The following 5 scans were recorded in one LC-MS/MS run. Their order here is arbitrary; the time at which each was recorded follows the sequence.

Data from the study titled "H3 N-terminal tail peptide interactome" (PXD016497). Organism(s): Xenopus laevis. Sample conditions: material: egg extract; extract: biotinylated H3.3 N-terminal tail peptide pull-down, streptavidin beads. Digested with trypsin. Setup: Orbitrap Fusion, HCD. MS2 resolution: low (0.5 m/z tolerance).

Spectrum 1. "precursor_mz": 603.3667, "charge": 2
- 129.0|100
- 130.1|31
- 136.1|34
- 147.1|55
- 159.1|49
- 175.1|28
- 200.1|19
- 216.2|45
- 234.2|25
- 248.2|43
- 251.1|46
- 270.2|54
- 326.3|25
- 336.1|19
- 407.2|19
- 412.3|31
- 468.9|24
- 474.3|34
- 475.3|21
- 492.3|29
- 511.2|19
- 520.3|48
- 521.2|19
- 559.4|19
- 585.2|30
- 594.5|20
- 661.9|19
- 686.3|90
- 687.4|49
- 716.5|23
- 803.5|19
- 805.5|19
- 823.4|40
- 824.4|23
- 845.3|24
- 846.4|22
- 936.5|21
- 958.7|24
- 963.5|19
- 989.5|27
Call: LGVLHPDIITK
Conf.: 99%
What each peak is: {"129.0": "y1-H2O", "147.1": "y1", "248.2": "y2", "270.2": "b3", "412.3": "y7++", "468.9": "y8++", "474.3": "y4", "492.3": "a5", "520.3": "b5", "521.2": "b5 isotope", "594.5": "precursor-H2O++", "686.3": "y6", "687.4": "y6 isotope", "805.5": "y7-H2O", "823.4": "y7", "824.4": "y7 isotope", "845.3": "b8", "936.5": "y8", "958.7": "b9"}
tR = 40.1 min

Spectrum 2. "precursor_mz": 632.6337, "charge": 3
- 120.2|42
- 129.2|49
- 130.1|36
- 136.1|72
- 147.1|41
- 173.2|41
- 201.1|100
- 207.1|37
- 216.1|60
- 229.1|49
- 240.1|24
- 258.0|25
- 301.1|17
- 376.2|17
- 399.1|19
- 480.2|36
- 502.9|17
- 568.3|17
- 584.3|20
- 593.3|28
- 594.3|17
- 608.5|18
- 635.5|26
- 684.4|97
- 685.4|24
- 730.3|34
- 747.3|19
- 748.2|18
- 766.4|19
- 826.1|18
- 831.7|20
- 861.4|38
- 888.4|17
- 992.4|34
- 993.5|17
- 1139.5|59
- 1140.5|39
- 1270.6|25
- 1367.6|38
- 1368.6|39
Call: SQEALPMFMMHIGFEK
Conf.: 99%
What each peak is: {"120.2": "imm F", "147.1": "y1", "173.2": "b3++", "216.1": "b2", "258.0": "y2-H2O", "399.1": "b4-NH3", "480.2": "y4", "593.3": "y5", "635.5": "y10++", "684.4": "y11++", "730.3": "y6", "861.4": "y7", "992.4": "y8", "993.5": "y8 isotope", "1139.5": "y9", "1140.5": "y9 isotope", "1270.6": "y10", "1367.6": "y11", "1368.6": "y11 isotope"}
tR = 83.1 min

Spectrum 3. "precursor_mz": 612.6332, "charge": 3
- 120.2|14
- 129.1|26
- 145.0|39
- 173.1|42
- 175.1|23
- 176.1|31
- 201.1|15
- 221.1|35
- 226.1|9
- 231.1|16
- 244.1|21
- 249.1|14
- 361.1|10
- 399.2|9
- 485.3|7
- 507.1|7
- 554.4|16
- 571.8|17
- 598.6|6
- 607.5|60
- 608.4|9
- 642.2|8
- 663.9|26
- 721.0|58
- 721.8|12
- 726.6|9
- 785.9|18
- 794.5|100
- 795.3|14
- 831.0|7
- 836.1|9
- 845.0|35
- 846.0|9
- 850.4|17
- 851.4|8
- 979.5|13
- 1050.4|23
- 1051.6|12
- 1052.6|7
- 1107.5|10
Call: FTFNLAESERPTMHR
Conf.: 99%
What each peak is: {"120.2": "imm F", "175.1": "y1", "221.1": "a2", "231.1": "b2-H2O", "249.1": "b2", "399.2": "y6++ or y10-H2O+++", "507.1": "y8++", "571.8": "y9++", "607.5": "y10++", "663.9": "y11++", "721.0": "y12++", "794.5": "y13++", "836.1": "y14-H2O++", "845.0": "y14++"}
tR = 38.1 min

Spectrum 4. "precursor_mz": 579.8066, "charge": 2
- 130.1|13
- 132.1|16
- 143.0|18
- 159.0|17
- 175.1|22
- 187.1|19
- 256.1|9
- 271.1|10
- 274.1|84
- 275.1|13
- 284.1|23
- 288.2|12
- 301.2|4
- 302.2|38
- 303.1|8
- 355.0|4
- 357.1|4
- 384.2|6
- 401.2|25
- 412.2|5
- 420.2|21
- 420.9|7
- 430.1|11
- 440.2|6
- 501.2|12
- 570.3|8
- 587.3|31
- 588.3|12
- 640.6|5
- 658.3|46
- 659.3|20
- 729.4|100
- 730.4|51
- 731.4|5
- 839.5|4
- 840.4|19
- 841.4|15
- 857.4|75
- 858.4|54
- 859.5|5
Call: DWQAAWLLR
Conf.: 99%
What each peak is: {"159.0": "imm W", "175.1": "y1", "271.1": "y2-NH3", "274.1": "a2", "284.1": "b2-H2O", "288.2": "y2", "302.2": "b2", "384.2": "y3-NH3", "401.2": "y3", "412.2": "b3-H2O", "430.1": "b3", "501.2": "b4", "570.3": "y4-NH3", "587.3": "y4", "588.3": "y4 isotope", "658.3": "y5", "659.3": "y5 isotope", "729.4": "y6", "730.4": "y6 isotope", "839.5": "y7-H2O", "840.4": "y7-NH3", "857.4": "y7"}
tR = 87.9 min

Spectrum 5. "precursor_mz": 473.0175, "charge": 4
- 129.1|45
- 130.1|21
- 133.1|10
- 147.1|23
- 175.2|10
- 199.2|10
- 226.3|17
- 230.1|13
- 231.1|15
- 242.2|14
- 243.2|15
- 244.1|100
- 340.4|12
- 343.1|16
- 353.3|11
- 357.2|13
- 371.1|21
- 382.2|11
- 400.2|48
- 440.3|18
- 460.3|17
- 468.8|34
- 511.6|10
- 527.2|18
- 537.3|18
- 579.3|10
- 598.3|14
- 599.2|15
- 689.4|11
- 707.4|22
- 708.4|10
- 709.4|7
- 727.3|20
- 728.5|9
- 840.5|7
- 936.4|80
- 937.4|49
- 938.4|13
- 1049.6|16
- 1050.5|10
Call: ERNPPLNDIIEAGLIPK
Conf.: 99%
What each peak is: {"129.1": "y1-H2O", "147.1": "y1", "244.1": "y2", "357.2": "y3", "382.2": "b3-H2O", "400.2": "b3", "527.2": "y5", "598.3": "y6", "689.4": "b6-H2O", "707.4": "b6", "708.4": "b6 isotope", "727.3": "y7", "728.5": "y7 isotope", "840.5": "y8", "936.4": "b8", "937.4": "b8 isotope", "1049.6": "b9", "1050.5": "b9 isotope"}
tR = 73.7 min